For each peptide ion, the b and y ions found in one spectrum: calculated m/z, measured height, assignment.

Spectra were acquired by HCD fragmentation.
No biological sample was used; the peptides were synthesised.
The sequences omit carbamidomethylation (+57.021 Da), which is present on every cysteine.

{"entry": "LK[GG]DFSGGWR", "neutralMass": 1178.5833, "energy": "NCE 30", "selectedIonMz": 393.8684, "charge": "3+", "mz": [175.12, 178.62, 181.10, 209.61, 238.12, 281.64, 353.18, 356.23, 361.20, 418.22, 471.26, 475.24, 562.27, 618.32, 705.36, 709.34, 824.37], "abundance": [19, 1, 1, 8, 4, 2, 1, 4, 19, 30, 10, 100, 42, 7, 1, 6, 9], "ion": ["y1", "b2^2", "y2^2", "y3^2", "y4^2", "y5^2", "b5^2", "b2", "y2", "y3", "b3", "y4", "y5", "b4", "b5", "y6", "y7"]}

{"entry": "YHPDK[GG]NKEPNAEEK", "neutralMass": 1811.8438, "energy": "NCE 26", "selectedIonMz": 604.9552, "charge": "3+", "mz": [276.16, 301.13, 563.77, 650.83, 687.33, 708.34, 756.87, 769.36, 816.37, 833.88], "abundance": [2, 35, 4, 3, 5, 1, 100, 4, 2, 1], "ion": ["y2", "b2", "b8^2", "y10^2", "y6", "y11^2", "y12^2", "b12^2", "y7", "b13^2"]}

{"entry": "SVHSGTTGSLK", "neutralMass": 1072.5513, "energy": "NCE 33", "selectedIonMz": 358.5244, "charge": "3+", "mz": [147.11, 187.11, 260.20, 324.17, 347.23, 404.25, 464.23, 468.22, 505.30, 569.27, 750.40], "abundance": [100, 8, 36, 35, 25, 70, 7, 14, 30, 7, 8], "ion": ["y1", "b2", "y2", "b3", "y3", "y4", "b10^2", "b5", "y5", "b6", "y8"]}

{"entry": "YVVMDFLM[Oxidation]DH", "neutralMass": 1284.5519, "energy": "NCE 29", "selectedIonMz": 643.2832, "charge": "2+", "mz": [156.08, 263.14, 271.10, 362.21, 418.14, 462.68, 531.22, 678.29, 793.32, 924.36, 1023.43, 1122.50], "abundance": [5, 95, 9, 26, 13, 4, 11, 21, 48, 58, 100, 9], "ion": ["y1", "b2", "y2", "b3", "y3", "y7^2", "y4", "y5", "y6", "y7", "y8", "y9"]}

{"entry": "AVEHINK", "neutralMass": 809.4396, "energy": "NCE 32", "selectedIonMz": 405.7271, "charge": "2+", "mz": [147.11, 171.11, 256.15, 261.16, 320.67, 370.21, 374.24, 437.21, 511.30, 550.30, 640.34, 664.34, 739.41], "abundance": [71, 80, 22, 81, 8, 19, 67, 33, 63, 9, 100, 7, 20], "ion": ["y1", "b2", "y4^2", "y2", "y5^2", "y6^2", "y3", "b4", "y4", "b5", "y5", "b6", "y6"]}

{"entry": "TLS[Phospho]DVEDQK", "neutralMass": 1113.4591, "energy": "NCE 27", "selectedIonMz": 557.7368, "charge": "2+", "mz": [147.11, 215.14, 275.17, 382.14, 390.20, 497.16, 507.21, 519.24, 618.31, 733.34, 900.33], "abundance": [19, 52, 34, 5, 19, 6, 5, 32, 17, 18, 100], "ion": ["y1", "b2", "y2", "b3", "y3", "b4", "y8^2", "y4", "y5", "y6", "y7"]}

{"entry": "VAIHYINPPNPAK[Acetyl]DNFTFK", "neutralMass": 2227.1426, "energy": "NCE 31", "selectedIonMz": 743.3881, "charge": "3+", "mz": [147.11, 171.11, 284.20, 294.18, 395.23, 406.23, 421.26, 454.75, 503.28, 542.30, 555.28, 584.32, 608.83, 656.34, 660.83, 697.40, 709.36, 771.37, 811.45, 908.50, 941.47, 1012.51, 1109.56, 1119.59, 1223.61, 1320.66], "abundance": [17, 7, 23, 11, 7, 8, 10, 4, 2, 3, 41, 24, 2, 13, 7, 25, 33, 15, 100, 8, 27, 12, 45, 12, 8, 4], "ion": ["y1", "b2", "b3", "y2", "y3", "b7^2", "b4", "b8^2", "b9^2", "y4", "y9^2", "b5", "b11^2", "y5", "y11^2", "b6", "y12^2", "y6", "b7", "b8", "y7", "y8", "y9", "b10", "y10", "y11"]}

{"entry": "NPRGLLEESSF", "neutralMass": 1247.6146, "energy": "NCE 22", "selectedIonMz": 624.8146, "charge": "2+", "mz": [166.09, 212.10, 253.12, 340.15, 368.20, 390.72, 425.23, 455.24, 469.19, 498.76, 519.27, 538.31, 542.28, 567.79, 598.24, 651.39, 711.32, 780.44, 881.43, 909.48, 996.51, 1037.53, 1083.54, 1134.58], "abundance": [55, 2, 100, 36, 9, 8, 2, 37, 20, 43, 6, 23, 37, 15, 17, 59, 10, 57, 4, 82, 95, 3, 41, 1], "ion": ["y1", "b2", "y2", "y3", "b3", "b7^2", "b4", "b8^2", "y4", "b9^2", "y9^2", "b5", "b10^2", "y10^2", "y5", "b6", "y6", "b7", "y8", "b8", "b9", "y9", "b10", "y10"]}

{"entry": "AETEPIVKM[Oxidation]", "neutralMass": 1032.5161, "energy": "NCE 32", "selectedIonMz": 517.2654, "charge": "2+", "mz": [166.05, 201.09, 294.15, 302.13, 302.18, 393.22, 431.18, 506.30, 603.35, 732.40, 833.44], "abundance": [27, 54, 52, 19, 32, 32, 3, 7, 100, 4, 16], "ion": ["y1", "b2", "y2", "b3", "y5^2", "y3", "b4", "y4", "y5", "y6", "y7"]}

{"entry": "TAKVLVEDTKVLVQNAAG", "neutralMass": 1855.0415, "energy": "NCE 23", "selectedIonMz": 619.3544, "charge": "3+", "mz": [147.08, 173.09, 218.11, 301.19, 306.71, 332.16, 371.23, 400.26, 428.74, 460.22, 479.27, 513.34, 543.31, 559.28, 592.85, 612.41, 649.39, 698.92, 741.45, 762.95, 819.97, 855.49, 856.48, 957.53, 1396.84], "abundance": [42, 9, 5, 2, 3, 6, 5, 8, 5, 8, 5, 12, 3, 6, 15, 23, 45, 61, 11, 86, 100, 59, 35, 3, 2], "ion": ["y2", "b2", "y3", "b3", "b6^2", "y4", "b7^2", "b4", "b8^2", "y5", "b9^2", "b5", "b10^2", "y6", "b11^2", "b6", "b12^2", "b13^2", "b7", "b14^2", "b15^2", "b16^2", "b8", "b9", "b13"]}

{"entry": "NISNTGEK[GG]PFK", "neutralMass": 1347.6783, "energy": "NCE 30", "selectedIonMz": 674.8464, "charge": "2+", "mz": [147.11, 228.13, 294.18, 315.17, 391.23, 429.21, 460.75, 517.77, 530.26, 561.28, 617.82, 633.37, 762.41, 819.44, 920.48, 958.46, 1034.53, 1121.56], "abundance": [6, 35, 3, 7, 21, 2, 2, 2, 6, 9, 6, 11, 5, 21, 19, 3, 20, 100], "ion": ["y1", "b2", "y2", "b3", "y3", "b4", "y7^2", "y8^2", "b5", "y9^2", "y10^2", "y4", "y5", "y6", "y7", "b8", "y8", "y9"]}